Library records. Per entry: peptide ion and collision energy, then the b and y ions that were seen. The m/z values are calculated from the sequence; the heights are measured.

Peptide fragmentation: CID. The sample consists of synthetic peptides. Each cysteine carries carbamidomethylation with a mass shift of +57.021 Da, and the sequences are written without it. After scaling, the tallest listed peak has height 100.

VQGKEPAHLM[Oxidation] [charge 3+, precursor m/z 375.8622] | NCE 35
166.053	3	y1
228.134	12	b2
271.650	7	b5^2
279.137	3	y2
292.647	13	y5^2
413.251	1	b4
416.196	1	y3
424.225	4	b8^2
449.726	100	y8^2
480.767	5	b9^2
487.233	2	y4
513.755	24	y9^2
542.293	3	b5
584.286	11	y5
713.329	3	y6

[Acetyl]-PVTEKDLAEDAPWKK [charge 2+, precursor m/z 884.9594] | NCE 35
275.208	4	y2
340.187	8	b3
413.221	3	b7^2
448.740	2	b8^2
461.287	11	y3
469.229	8	b4
472.745	2	y8^2
529.287	2	y9^2
558.340	54	y4
570.775	2	b10^2
586.801	5	y10^2
597.324	5	b5
606.293	2	b11^2
629.377	100	y5
650.848	16	y11^2
712.351	42	b6
744.404	36	y6
747.859	4	b13^2
765.894	22	y13^2
811.907	9	b14^2
815.428	1	y14^2
825.435	25	b7
873.446	19	y7
896.472	7	b8
944.484	44	y8
1025.515	13	b9
1057.568	42	y9
1140.542	86	b10
1172.595	53	y10
1211.579	21	b11
1300.690	26	y11
1308.632	2	b12
1429.732	8	y12
1494.711	8	b13
1530.780	8	y13
1622.806	6	b14
1629.848	2	y14

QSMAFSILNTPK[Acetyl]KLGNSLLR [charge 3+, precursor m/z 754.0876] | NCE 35
288.203	1	y2
330.195	11	y6^2
347.138	2	b3
401.287	20	y3
418.175	2	b4
450.785	5	y8^2
488.319	3	y4
535.838	2	y9^2
565.244	2	b5
584.364	25	y10^2
602.362	4	y5
634.888	26	y11^2
652.276	2	b6
659.383	21	y6
680.850	2	b12^2
691.909	32	y12^2
744.898	8	b13^2
748.451	56	y13^2
765.360	1	b7
772.468	11	y7
801.440	2	b14^2
804.993	28	y14^2
829.950	1	b15^2
848.509	100	y15^2
878.444	3	b8
900.562	5	y8
922.044	68	y16^2
930.488	3	b17^2
957.562	37	y17^2
987.030	3	b18^2
992.487	3	b9
1023.082	52	y18^2
1043.572	1	b19^2
1066.598	7	y19^2
1093.535	1	b10
1167.721	7	y10

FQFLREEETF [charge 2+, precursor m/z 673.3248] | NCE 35
267.134	31	y2
276.134	36	b2
396.177	7	y3
411.219	3	b6^2
423.203	14	b3
462.227	2	y7^2
475.740	2	b7^2
525.219	9	y4
535.761	6	y8^2
536.287	9	b4
540.261	22	b8^2
590.785	100	b9^2
599.791	20	y9^2
654.262	10	y5
692.388	15	b5
810.363	17	y6
821.430	10	b6
923.447	16	y7
950.473	31	b7
1070.515	62	y8
1079.516	75	b8
1180.563	16	b9

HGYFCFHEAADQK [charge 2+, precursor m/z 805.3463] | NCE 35
275.171	16	y2
331.161	2	y6^2
358.151	10	b3
390.198	6	y3
399.691	3	y7^2
461.235	4	y4
473.225	2	y8^2
475.192	1	b7^2
505.219	5	b4
532.273	16	y5
539.714	5	b8^2
553.240	3	y9^2
575.232	10	b9^2
610.751	3	b10^2
626.774	2	y10^2
661.315	15	y6
665.250	8	b5
668.264	23	b11^2
708.306	14	y11^2
732.294	36	b12^2
736.817	50	y12^2
798.374	8	y7
812.318	7	b6
945.442	6	y8
949.377	18	b7
1078.420	30	b8
1105.473	14	y9
1149.457	15	b9
1220.494	17	b10
1252.542	19	y10
1335.521	100	b11
1415.605	17	y11
1463.580	4	b12
1472.626	3	y12

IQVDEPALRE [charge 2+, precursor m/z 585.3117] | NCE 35
242.150	21	b2
304.162	23	y2
341.218	18	b3
415.206	5	y7^2
417.246	7	y3
456.245	26	b4
464.740	7	y8^2
488.283	4	y4
511.785	37	b9^2
528.770	3	y9^2
682.341	5	b6
714.378	30	y6
753.378	5	b7
829.405	100	y7
866.462	23	b8
928.473	25	y8
1022.563	5	b9

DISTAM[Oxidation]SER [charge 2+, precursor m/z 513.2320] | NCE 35
175.119	2	y1
229.118	31	b2
304.162	2	y2
316.150	7	b3
391.194	9	y3
399.177	43	y7^2
417.198	2	b4
455.719	2	y8^2
488.235	4	b5
538.229	14	y4
609.266	18	y5
635.271	4	b6
710.314	18	y6
722.303	1	b7
797.346	100	y7
851.345	2	b8

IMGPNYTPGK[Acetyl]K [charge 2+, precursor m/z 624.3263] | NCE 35
245.132	6	b2
302.153	3	b3
317.218	2	y2
368.205	1	y6^2
374.240	1	y3
425.227	2	y7^2
471.293	39	y4
473.753	19	y8^2
502.264	100	y9^2
513.249	2	b5
551.273	1	b10^2
567.784	25	y10^2
572.340	29	y5
676.312	6	b6
735.404	9	y6
777.360	10	b7
849.446	4	y7
931.434	2	b9
946.499	11	y8
1003.521	53	y9
1101.540	8	b10
1134.561	2	y10